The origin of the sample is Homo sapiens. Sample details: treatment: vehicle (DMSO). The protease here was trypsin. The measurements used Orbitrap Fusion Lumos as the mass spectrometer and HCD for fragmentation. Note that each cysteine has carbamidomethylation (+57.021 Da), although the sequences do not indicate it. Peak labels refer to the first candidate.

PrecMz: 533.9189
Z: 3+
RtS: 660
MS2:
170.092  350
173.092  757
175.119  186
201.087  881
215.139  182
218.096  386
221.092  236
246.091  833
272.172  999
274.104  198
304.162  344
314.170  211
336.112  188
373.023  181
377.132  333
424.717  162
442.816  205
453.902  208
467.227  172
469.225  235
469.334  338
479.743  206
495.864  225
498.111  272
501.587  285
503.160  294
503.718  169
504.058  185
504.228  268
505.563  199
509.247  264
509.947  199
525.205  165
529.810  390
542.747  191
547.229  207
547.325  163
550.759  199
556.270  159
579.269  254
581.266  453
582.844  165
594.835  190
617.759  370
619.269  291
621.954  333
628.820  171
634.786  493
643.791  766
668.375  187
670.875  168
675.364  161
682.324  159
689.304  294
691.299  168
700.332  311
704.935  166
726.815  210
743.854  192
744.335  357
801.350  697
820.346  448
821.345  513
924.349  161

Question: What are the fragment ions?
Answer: y1 (175.119); y2 (304.162); y3 (467.227); y4 (581.266); y5 (744.335); y6 (801.350); y8(2+) (579.269); y9(2+) (643.791); y10(2+) (700.332); b2 (201.087); b3 (314.170); y9-H2O(2+) (634.786); a2 (173.092)

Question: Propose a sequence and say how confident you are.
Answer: AEIENK[+114.0429]GYNYER
Match probability: 99%
Lower-ranked matches: n/a
Probable co-eluting peptide: NMMAACDPR, 2+, precursor 533.22. Ions: b2 (246.091); y2 (272.172); b3 (377.132); y4 (547.229); y6 (689.304); y7 (820.346)